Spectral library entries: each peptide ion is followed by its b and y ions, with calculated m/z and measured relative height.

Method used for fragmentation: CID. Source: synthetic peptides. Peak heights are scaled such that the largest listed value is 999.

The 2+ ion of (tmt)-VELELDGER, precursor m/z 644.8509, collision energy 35
329.239	60 (b1)
361.183	769 (y3)
458.281	130 (b2)
476.210	20 (y4)
571.365	80 (b3)
589.294	160 (y5)
700.408	250 (b4)
718.337	30 (y6)
813.492	80 (b5)
831.421	100 (y7)
928.519	999 (b6)
960.463	100 (y8)
985.540	40 (b7)
1114.583	140 (b8)

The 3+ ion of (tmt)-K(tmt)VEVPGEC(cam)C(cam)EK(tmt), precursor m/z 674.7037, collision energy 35
294.218	30 (b1²⁺)
333.178	10 (y3²⁺)
343.752	60 (b2²⁺)
376.276	160 (y1)
408.273	999 (b3²⁺)
413.193	40 (y4²⁺)
457.807	539 (b4²⁺)
505.318	110 (y2)
506.334	90 (b5²⁺)
534.845	50 (b6²⁺)
554.752	859 (y7²⁺)
587.428	70 (b1)
599.366	300 (b7²⁺)
604.286	80 (y8²⁺)
665.349	370 (y3)
679.381	10 (b8²⁺)
686.497	20 (b2)
759.396	70 (b9²⁺)
815.539	150 (b3)
823.918	80 (b10²⁺)
825.380	190 (y4)
914.608	400 (b4)
954.422	40 (y5)
1011.444	80 (y6)
1068.682	10 (b6)
1108.496	390 (y7)
1197.724	20 (b7)
1207.565	50 (y8)

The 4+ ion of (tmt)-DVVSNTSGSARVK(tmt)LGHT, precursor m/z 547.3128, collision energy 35
345.197	44 (b1)
399.914	100 (y9³⁺)
418.921	22 (y10³⁺)
427.230	22 (y4)
442.282	55 (y6²⁺)
444.266	411 (b2)
447.932	133 (y11³⁺)
481.614	178 (y12³⁺)
520.332	133 (y7²⁺)
555.851	44 (y8²⁺)
581.662	22 (y15³⁺)
587.340	55 (b13³⁺)
599.367	122 (y9²⁺)
614.685	11 (y16³⁺)
625.035	78 (b14³⁺)
627.878	888 (y10²⁺)
630.366	178 (b4)
644.042	89 (b15³⁺)
652.344	11 (b11²⁺)
671.394	999 (y11²⁺)
689.729	144 (b16³⁺)
721.917	311 (y12²⁺)
744.409	200 (b5)
778.939	89 (y13²⁺)
784.488	11 (y5)
822.455	78 (y14²⁺)
845.457	33 (b6)

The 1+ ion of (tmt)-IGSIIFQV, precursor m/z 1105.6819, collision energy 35
343.254	50 (b1)
400.276	70 (b2)
487.308	330 (b3)
600.392	679 (b4)
713.476	999 (b5)
860.544	799 (b6)
988.603	989 (b7)

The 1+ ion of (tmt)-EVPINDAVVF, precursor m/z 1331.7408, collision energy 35
458.281	270 (b2)
555.334	40 (b3)
664.330	10 (y6)
668.418	130 (b4)
782.461	120 (b5)
874.467	90 (y8)
897.488	869 (b6)
968.525	639 (b7)
973.535	50 (y9)
1067.593	989 (b8)
1166.662	999 (b9)

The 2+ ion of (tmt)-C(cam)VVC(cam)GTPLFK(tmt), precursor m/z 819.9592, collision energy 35
376.276	337 (y1)
390.201	347 (b1)
489.269	347 (b2)
523.344	200 (y2)
575.828	11 (y8²⁺)
588.338	463 (b3)
636.428	32 (y3)
733.481	999 (y4)
748.368	231 (b4)
805.390	221 (b5)
834.529	116 (y5)
891.550	305 (y6)
906.438	484 (b6)
1003.490	21 (b7)
1051.581	473 (y7)
1116.574	137 (b8)
1150.649	315 (y8)
1249.718	179 (y9)
1263.643	179 (b9)

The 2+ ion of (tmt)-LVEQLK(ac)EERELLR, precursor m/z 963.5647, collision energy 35
343.254	180 (b1)
401.287	30 (y3)
442.323	240 (b2)
530.330	150 (y4)
556.332	50 (b7²⁺)
571.365	270 (b3)
614.356	10 (y9²⁺)
678.386	190 (y10²⁺)
686.431	180 (y5)
698.904	210 (b9²⁺)
699.424	140 (b4)
763.425	250 (b10²⁺)
792.441	150 (y12²⁺)
812.508	170 (b5)
815.473	200 (y6)
819.967	180 (b11²⁺)
876.509	999 (b12²⁺)
944.516	60 (y7)
982.613	170 (b6)
1111.656	310 (b7)
1114.621	30 (y8)
1227.706	60 (y9)
1240.699	280 (b8)
1355.764	120 (y10)
1396.800	50 (b9)
1525.842	120 (b10)
1583.875	30 (y12)
1638.926	40 (b11)
1752.010	370 (b12)

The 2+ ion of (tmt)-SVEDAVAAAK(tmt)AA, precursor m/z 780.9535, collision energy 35
317.202	70 (b1)
416.271	80 (b2)
451.287	20 (y8²⁺)
518.350	100 (y3)
545.313	110 (b3)
589.387	160 (y4)
622.856	170 (y11²⁺)
660.340	999 (b4)
700.911	709 (b10²⁺)
731.377	769 (b5)
736.430	460 (b11²⁺)
830.446	370 (b6)
901.483	699 (b7)
972.520	130 (b8)
1016.594	90 (y9)
1043.557	70 (b9)
1145.636	80 (y10)
1244.705	90 (y11)

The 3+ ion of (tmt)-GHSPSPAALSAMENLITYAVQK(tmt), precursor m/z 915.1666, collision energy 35
376.276	190 (y1)
424.251	20 (b2)
467.751	20 (b8²⁺)
469.779	20 (y6²⁺)
504.334	270 (y2)
511.283	20 (b3)
524.293	50 (b9²⁺)
567.809	20 (b10²⁺)
603.403	370 (y3)
639.885	30 (y9²⁺)
668.848	50 (b12²⁺)
674.440	440 (y4)
695.367	30 (b5)
704.406	10 (y10²⁺)
733.369	170 (b13²⁺)
769.926	30 (y11²⁺)
790.390	330 (b14²⁺)
792.420	20 (b6)
805.445	30 (y12²⁺)
837.503	290 (y5)
846.932	999 (b15²⁺)
848.961	60 (y13²⁺)
863.457	40 (b7)
903.474	310 (b16²⁺)
934.494	30 (b8)
938.551	460 (y6)
941.021	60 (y15²⁺)
953.998	310 (b17²⁺)
976.540	20 (y16²⁺)
1025.066	10 (y17²⁺)
1035.530	210 (b18²⁺)
1047.578	60 (b9)
1051.635	290 (y7)
1068.582	20 (y18²⁺)
1071.049	819 (b19²⁺)
1117.109	30 (y19²⁺)
1120.583	689 (b20²⁺)
1134.610	30 (b10)
1160.625	10 (y20²⁺)
1164.719	50 (y8)
1184.612	430 (b21²⁺)
1205.648	30 (b11)
1229.154	20 (y21²⁺)
1278.762	40 (y9)
1336.688	10 (b12)
1407.804	20 (y10)
1465.731	20 (b13)

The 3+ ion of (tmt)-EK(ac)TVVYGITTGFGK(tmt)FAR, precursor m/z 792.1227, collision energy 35
359.213	110 (b1)
375.745	470 (y4²⁺)
393.224	40 (y3)
404.256	20 (y5²⁺)
414.755	70 (b5²⁺)
477.790	40 (y6²⁺)
496.287	30 (b6²⁺)
506.301	150 (y7²⁺)
524.797	140 (b7²⁺)
529.318	130 (b2)
556.824	220 (y8²⁺)
581.339	50 (b8²⁺)
607.348	180 (y9²⁺)
630.366	200 (b3)
631.863	190 (b9²⁺)
663.890	190 (y10²⁺)
682.387	70 (b10²⁺)
692.401	280 (y11²⁺)
710.898	110 (b11²⁺)
729.434	400 (b4)
750.482	70 (y4)
773.933	999 (y12²⁺)
784.432	330 (b12²⁺)
807.504	100 (y5)
812.943	40 (b13²⁺)
823.467	220 (y13²⁺)
828.503	450 (b5)
873.001	120 (y14²⁺)
923.525	330 (y15²⁺)
954.572	160 (y6)
991.566	300 (b6)
1008.578	350 (y16²⁺)
1011.594	270 (y7)
1048.588	430 (b7)
1065.106	180 (b15²⁺)
1100.625	370 (b16²⁺)
1112.641	200 (y8)
1161.672	90 (b8)
1213.689	210 (y9)
1262.719	30 (b9)
1326.773	80 (y10)
1363.767	20 (b10)
1383.795	100 (y11)
1546.858	50 (y12)
1645.926	10 (y13)